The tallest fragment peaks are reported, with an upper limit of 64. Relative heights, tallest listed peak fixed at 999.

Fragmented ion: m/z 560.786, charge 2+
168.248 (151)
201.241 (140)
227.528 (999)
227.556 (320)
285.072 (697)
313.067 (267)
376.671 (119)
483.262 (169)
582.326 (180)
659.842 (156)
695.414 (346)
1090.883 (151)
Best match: C[Methylthio]YLLVHQAK
Reliability: confident
Chemical formula: C50H81N13O12S2; Share of listed intensity explained: 45%; Cleavages seen: 4 of 8; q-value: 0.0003; Organism: Homo sapiens; Precursor neutral mass: 1119.557 Da; Order taken from the database: C1-Y2, H6-K9
Peak identities: 285.07 -> a2, 313.07 -> b2, 483.26 -> y4, 582.33 -> y5, 695.41 -> y6

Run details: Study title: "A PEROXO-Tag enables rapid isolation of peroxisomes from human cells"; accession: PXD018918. Sampled organism(s): Homo sapiens. Conditions of this sample: strain: HEK293T; material: whole-cell lysate; extract: none (whole-cell digest); pool: Control-PEROXO and HA-PEROXO cells combined, high pH fractionated. The digesting enzyme was trypsin. The data come from Q Exactive HF-X.